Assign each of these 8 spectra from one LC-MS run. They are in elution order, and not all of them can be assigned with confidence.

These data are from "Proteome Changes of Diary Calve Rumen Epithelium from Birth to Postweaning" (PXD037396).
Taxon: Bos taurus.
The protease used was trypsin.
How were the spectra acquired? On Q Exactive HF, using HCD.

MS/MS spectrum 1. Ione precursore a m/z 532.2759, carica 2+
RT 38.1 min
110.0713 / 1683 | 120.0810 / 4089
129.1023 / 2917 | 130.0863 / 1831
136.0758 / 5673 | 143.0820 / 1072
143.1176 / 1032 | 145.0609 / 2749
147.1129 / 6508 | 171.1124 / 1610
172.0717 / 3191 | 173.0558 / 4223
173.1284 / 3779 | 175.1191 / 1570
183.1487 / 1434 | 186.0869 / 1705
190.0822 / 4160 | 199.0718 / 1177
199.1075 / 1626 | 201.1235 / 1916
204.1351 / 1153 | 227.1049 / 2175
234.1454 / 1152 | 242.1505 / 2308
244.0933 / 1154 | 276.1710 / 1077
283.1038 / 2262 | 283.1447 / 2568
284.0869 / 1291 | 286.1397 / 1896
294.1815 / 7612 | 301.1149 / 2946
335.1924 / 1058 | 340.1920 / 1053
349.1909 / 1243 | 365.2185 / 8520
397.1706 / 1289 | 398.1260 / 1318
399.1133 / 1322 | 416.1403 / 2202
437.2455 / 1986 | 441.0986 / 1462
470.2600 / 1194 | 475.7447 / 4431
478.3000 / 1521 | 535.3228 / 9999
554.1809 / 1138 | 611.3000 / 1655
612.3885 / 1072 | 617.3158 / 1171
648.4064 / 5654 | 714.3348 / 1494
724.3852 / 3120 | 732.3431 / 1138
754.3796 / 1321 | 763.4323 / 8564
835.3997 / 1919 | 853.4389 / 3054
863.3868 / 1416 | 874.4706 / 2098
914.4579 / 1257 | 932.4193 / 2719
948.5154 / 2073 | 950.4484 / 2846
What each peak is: {"y1 +K": 147.11, "y2 +F": 294.18, "y3 +A": 365.22, "y4 +I": 478.30, "y5 +G": 535.32, "y6 +L": 648.41, "y7 +D": 763.43, "y9 +GQ": 948.52, "b2 +N(+0.98)G": 173.06, "b3 +Q": 301.11, "b4 +D": 416.14, "y1-H2O": 129.10, "y1-NH3": 130.09, "y2-H2O": 276.17, "y8-NH3": 874.47, "y8-H2O 2+": 437.25, "b3-H2O": 283.10, "b3-NH3": 284.09, "b4-H2O": 398.13, "b4-NH3": 399.11, "a2": 145.06, "int(LG-CO)": 143.12, "int(LG)": 171.11, "int(GQ)": 186.09, "int(GIA)": 242.15, "int(QD)": 244.09, "int(DLG)": 286.14, "imm(F)": 120.08}
Rank 1: N(+0.98)GQDLGIAFK [98%]
Monoisotopic mass: 1062.5346 Da
Matched intensity: 56%

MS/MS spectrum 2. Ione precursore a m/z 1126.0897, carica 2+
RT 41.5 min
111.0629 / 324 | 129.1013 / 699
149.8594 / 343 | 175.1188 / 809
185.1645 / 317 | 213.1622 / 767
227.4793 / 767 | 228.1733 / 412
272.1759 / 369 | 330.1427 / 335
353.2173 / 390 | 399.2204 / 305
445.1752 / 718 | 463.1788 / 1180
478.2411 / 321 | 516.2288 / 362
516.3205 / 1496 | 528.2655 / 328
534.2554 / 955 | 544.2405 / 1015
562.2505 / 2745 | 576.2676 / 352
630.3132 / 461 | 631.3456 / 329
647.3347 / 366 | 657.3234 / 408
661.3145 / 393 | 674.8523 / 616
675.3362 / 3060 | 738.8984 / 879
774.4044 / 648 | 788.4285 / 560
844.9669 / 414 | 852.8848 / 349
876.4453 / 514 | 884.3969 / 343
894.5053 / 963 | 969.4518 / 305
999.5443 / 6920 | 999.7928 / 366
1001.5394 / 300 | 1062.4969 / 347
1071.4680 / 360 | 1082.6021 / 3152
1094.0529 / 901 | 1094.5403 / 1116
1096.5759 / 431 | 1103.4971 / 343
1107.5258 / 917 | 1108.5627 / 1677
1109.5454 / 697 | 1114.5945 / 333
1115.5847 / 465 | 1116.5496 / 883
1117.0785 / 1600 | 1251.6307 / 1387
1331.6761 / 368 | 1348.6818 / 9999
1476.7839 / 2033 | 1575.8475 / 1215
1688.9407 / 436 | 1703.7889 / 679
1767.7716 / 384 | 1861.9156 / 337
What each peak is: {"y1 +R": 175.12, "y4 +EVL": 516.32, "y5 +D": 631.35, "y10": 1114.59, "y13 +KPH": 1476.78, "y13 2+": 738.90, "y14 +V": 1575.85, "y14 2+": 788.43, "y15 +I": 1688.94, "y15 2+": 844.97, "y16 2+ +V": 894.51, "b4": 463.18, "b5 +V": 562.25, "b6 +I": 675.34, "b7 +V": 774.40, "b9 +KP": 999.54, "b11 +HD": 1251.63, "b12 +P": 1348.68, "b12 2+": 674.85, "y10-H2O": 1096.58, "b3-H2O": 330.14, "b4-H2O": 445.18, "b5-H2O": 544.24, "b6-H2O": 657.32, "b12-NH3": 1331.68, "a5": 534.26, "parent-NH3 2+": 1117.08, "int(VI-CO)": 185.16, "int(VI)": 213.16, "int(KPHD)": 478.24}
Rank 1: EFADVIVKPHDPATVDEVLR with an M+1 precursor [99%]
Monoisotopic mass: 2249.1692 Da
Matched intensity: 68%

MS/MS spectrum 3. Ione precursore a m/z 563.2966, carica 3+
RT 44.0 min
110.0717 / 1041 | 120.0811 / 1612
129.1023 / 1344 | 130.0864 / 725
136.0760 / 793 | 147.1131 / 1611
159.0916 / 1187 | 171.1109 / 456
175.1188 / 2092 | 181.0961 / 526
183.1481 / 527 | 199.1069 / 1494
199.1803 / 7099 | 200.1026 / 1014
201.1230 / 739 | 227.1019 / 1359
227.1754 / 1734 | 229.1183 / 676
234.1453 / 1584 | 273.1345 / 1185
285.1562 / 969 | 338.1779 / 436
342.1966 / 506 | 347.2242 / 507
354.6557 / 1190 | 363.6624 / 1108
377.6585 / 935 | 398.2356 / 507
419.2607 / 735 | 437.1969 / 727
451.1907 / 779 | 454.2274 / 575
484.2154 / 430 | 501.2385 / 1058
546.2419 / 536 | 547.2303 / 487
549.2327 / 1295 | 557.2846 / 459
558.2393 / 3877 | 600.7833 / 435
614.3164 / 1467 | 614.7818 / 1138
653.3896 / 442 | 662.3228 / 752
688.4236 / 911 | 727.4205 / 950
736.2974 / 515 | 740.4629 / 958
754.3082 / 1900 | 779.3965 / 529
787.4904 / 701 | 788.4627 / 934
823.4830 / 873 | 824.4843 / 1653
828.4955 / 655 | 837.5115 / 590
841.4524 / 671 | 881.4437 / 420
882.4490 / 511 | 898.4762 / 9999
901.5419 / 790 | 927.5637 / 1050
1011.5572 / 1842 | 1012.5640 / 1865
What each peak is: {"y1 +K": 147.11, "y2 +S": 234.15, "y3 +L": 347.22, "y6 +DLL": 688.42, "y7 +V": 787.49, "b6": 754.31, "b6 2+": 377.66, "b7 2+ +F": 451.19, "b9 2+ +VD": 558.24, "b10 2+ +L": 614.78, "y1-H2O": 129.10, "y1-NH3": 130.09, "b6-H2O": 736.30, "b9-H2O 2+": 549.23, "b11-H2O 2+": 662.32, "parent-H2O 3+": 557.28, "imm(H)": 110.07, "imm(F)": 120.08}
Rank 1: ESDREHFVDLLLSK [99%]
Monoisotopic mass: 1686.8577 Da
Matched intensity: 28%
Cleavage: one end was not made by the enzyme

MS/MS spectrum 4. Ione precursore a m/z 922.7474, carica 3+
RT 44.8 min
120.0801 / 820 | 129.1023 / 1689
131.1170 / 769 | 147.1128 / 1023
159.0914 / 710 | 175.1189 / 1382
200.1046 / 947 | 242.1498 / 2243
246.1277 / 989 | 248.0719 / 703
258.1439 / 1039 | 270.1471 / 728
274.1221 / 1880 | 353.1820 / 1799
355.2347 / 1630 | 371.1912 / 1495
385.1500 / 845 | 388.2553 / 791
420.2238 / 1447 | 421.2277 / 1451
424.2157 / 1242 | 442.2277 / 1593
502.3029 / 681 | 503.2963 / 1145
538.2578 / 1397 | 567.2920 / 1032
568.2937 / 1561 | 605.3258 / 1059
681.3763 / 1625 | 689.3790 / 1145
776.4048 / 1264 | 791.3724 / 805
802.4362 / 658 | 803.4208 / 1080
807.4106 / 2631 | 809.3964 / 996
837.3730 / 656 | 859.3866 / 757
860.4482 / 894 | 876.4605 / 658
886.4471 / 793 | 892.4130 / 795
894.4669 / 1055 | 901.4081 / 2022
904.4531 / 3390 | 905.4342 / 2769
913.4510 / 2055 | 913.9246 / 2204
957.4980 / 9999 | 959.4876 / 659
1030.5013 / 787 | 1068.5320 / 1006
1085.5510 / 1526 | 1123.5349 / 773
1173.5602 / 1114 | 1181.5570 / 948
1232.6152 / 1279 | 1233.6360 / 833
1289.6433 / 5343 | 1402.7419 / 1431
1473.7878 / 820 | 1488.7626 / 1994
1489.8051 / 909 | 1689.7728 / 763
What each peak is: {"y1 +K": 147.11, "y3 +LQ": 388.26, "y6 +C(+57.02)ID": 776.40, "y7 +H": 913.45, "y9 +EM": 1173.56, "y13": 1689.77, "y17 2+": 1030.50, "b2 +IC(+57.02)": 274.12, "y1-H2O": 129.10, "y2-NH3": 258.14, "a2": 246.13}
Rank 1: IC(+57.02)SC(+57.02)GQSGLLENC(+57.02)IEMHC(+57.02)IDLQK with an M+1 precursor [85%]
Monoisotopic mass: 2764.2111 Da
Matched intensity: 14%

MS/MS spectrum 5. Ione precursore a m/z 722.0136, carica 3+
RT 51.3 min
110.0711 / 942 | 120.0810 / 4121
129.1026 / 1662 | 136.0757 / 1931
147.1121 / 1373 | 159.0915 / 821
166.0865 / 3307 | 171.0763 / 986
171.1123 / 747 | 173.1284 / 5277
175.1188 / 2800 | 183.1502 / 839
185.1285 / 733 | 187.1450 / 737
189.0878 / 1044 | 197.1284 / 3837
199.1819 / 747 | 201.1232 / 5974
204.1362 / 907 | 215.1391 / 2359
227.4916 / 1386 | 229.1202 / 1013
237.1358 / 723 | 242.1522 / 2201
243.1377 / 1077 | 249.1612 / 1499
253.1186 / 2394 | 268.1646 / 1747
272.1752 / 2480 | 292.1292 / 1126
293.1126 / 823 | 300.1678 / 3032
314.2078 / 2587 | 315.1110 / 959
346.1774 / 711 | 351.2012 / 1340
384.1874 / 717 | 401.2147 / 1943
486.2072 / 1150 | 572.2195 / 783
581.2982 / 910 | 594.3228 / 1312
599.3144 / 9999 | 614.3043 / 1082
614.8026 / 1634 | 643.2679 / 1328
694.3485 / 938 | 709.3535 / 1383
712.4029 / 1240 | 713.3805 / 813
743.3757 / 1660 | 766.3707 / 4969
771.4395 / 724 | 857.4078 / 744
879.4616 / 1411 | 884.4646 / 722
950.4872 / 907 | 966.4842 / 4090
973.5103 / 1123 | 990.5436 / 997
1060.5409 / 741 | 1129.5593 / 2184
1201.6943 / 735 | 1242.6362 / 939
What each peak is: {"y1 +R": 175.12, "y3 +PE": 401.21, "y5 +PT": 599.31, "y6 +L": 712.40, "y9 +GGF": 973.51, "y10 +S": 1060.54, "y3-NH3": 384.19, "y5-H2O": 581.30, "y11-H2O": 1129.56, "a2": 215.14, "a3": 314.21, "imm(F)": 120.08, "imm(W)": 159.09}
Rank 1: EIVETWEESSGGFLPTPER with an M+1 precursor [90%]
Monoisotopic mass: 2162.0168 Da
Matched intensity: 28%

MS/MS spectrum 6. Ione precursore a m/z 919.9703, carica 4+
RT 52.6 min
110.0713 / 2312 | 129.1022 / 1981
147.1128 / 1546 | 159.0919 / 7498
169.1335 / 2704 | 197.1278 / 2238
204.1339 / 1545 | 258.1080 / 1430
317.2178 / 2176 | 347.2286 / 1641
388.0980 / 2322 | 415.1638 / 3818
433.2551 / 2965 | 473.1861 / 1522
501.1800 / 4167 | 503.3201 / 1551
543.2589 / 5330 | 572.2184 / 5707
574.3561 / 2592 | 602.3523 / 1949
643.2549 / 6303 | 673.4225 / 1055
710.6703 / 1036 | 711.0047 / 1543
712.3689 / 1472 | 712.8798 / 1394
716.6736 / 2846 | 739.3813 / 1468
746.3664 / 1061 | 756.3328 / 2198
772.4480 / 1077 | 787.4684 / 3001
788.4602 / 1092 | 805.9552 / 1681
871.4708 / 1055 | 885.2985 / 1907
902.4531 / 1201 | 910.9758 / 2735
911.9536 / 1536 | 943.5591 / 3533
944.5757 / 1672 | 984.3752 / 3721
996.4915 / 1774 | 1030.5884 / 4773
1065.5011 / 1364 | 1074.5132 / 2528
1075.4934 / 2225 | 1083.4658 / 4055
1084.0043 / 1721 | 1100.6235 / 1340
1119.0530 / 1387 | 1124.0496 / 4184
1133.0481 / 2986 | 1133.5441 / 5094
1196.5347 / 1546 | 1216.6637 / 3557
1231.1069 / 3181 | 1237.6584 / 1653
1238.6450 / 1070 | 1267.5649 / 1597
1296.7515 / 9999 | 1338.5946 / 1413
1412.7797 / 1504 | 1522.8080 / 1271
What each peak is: {"y1 +K": 147.11, "y3 +SL": 347.23, "y5 +GV": 503.32, "y6 +A": 574.36, "y7 +V": 673.42, "y8 +N": 787.47, "y10 +GV": 943.56, "y11 +S": 1030.59, "y12 +W": 1216.66, "y14 +PV": 1412.78, "b2 +(+26.02)-LG": 197.13, "b4 +VH": 433.26, "b18 2+": 996.49, "b21 2+ +SSV": 1133.05, "b23 2+ +PV": 1231.11, "y1-H2O": 129.10, "b20-H2O 2+": 1074.51, "b21-H2O 2+": 1124.05, "a2": 169.13, "imm(H)": 110.07, "imm(W)": 159.09, "b21 2+ isotope": 1133.54}
Rank 1: (+26.02)-LGVHPLSC(+57.02)HGWILGEHGDSSVPVWSGVNVAGVSLK [30%]

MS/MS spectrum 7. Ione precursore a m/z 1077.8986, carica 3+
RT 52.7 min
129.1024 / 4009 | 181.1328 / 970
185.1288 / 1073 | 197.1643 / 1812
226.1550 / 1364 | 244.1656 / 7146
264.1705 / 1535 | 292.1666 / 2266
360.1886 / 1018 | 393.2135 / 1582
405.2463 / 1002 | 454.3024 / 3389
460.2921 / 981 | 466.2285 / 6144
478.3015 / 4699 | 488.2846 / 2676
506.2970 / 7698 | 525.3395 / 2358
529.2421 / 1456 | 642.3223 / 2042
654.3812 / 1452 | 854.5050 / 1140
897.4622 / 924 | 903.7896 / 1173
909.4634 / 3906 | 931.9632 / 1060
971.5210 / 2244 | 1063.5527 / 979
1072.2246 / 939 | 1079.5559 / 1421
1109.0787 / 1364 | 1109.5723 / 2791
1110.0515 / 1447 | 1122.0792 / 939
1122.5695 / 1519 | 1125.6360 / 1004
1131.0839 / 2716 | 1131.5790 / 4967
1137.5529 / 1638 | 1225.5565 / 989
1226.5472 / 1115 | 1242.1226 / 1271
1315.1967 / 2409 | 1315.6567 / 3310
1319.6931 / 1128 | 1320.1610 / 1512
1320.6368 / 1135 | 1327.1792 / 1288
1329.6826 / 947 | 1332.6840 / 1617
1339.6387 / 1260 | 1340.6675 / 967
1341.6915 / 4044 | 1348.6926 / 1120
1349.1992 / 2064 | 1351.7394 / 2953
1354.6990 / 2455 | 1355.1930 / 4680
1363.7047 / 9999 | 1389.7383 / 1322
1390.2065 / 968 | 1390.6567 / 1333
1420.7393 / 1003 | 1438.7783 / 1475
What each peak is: no ion series assigned
Rank 1: unknown

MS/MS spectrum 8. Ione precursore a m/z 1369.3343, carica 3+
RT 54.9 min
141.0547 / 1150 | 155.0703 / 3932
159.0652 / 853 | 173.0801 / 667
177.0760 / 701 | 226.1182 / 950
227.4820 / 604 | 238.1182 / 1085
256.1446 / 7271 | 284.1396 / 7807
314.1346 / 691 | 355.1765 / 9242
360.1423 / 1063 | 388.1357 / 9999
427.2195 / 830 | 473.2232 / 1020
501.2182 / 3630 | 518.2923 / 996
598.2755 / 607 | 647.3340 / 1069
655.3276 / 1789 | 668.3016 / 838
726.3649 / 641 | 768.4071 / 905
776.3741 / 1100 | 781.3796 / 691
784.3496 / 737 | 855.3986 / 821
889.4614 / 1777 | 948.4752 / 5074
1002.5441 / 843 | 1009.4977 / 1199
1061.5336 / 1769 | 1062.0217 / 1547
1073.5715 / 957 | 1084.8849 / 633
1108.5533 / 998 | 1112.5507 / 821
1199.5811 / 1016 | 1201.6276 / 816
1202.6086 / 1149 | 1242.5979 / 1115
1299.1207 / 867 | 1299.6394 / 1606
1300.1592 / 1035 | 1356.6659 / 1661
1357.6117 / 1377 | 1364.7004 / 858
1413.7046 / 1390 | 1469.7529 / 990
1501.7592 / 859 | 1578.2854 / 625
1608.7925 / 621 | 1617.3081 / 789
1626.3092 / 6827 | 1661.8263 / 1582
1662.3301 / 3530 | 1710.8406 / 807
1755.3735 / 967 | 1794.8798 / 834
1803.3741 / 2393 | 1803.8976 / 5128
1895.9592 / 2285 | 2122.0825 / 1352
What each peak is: {"y4": 518.29, "y5 +E": 647.33, "y6 +E": 776.37, "y7 +L": 889.46, "y8 +I": 1002.54, "y9 +A": 1073.57, "y10 +Q": 1201.63, "y11 +Y": 1364.70, "y12 +H": 1501.76, "y16": 1895.96, "y16 2+": 948.48, "y18 +PE": 2122.08, "y18 2+": 1061.53, "y22 2+": 1242.60, "y23 2+ +L": 1299.12, "y24 2+ +D": 1356.67, "y26 2+ +LL": 1469.75, "y29 2+ +PTD": 1626.31, "y30 2+ +A": 1661.83, "y32 2+ +PW": 1803.37, "b3 +C(+39.99)ML": 388.14, "b4 +L": 501.22, "b5 +P": 598.28, "b6 +W": 784.35, "b7 +A": 855.40, "b32 2+": 1794.88, "y29-H2O 2+": 1617.31, "a3": 360.14, "a4": 473.22, "int(PW-CO)": 256.14, "int(PW)": 284.14, "int(PTD)": 314.13, "int(PWA)": 355.18, "int(PTDL)": 427.22, "int(PTDLLD)": 655.33, "int(PWAPTD)": 668.30, "y30 2+ isotope": 1662.33}
Rank 1: C(+39.99)MLLPWAPTDLLDLSSSTPEPPAEHYQAILEENKEK [70%]